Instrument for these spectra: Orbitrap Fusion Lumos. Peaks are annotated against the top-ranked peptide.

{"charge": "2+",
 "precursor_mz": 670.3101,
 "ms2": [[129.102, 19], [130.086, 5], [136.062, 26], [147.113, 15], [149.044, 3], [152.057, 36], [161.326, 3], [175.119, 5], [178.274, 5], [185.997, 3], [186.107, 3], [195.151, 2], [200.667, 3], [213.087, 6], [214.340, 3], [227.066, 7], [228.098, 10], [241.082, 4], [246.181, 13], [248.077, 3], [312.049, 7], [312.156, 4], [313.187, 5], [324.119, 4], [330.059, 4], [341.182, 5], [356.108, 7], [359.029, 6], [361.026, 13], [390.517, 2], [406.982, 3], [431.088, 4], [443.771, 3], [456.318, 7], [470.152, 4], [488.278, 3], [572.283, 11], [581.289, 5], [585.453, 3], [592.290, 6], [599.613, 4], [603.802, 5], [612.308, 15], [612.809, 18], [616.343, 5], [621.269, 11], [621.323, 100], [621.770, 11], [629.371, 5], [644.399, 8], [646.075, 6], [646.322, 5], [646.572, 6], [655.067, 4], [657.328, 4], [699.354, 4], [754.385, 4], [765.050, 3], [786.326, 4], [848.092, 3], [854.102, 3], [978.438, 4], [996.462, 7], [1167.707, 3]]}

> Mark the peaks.
129.102 [y(1)-H2O] | 130.086 [y(1)-NH3] | 147.113 [y(1)] | 227.066 [b(2)-H3PO4] | 246.181 [y(2)] | 356.108 [b(3)-H3PO4] | 443.771 [y(8) 2+] | 456.318 [y(4)] | 470.152 [b(4)-H3PO4] | 621.323 [precursor-H3PO4 2+] | 644.399 [y(6)] | 786.326 [b(7)-H3PO4] | 996.462 [b(9)-H3PO4]

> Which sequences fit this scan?
[Acetyl]-S[Phospho]DENKSTPIVK
Confidence in the match: very high

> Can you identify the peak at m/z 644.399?
The signal at m/z 644.399 corresponds to y(6), namely the last 6 residues (STPIVK), charge 1+.

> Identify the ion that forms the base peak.
m/z 621.323 is labelled precursor-H3PO4 2+, which refers to the whole peptide after loss of phosphoric acid.

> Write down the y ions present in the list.
y1, y2, y4, y6 and y8.

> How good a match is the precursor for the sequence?
Error -0.9 ppm vs. calculated m/z 670.3107.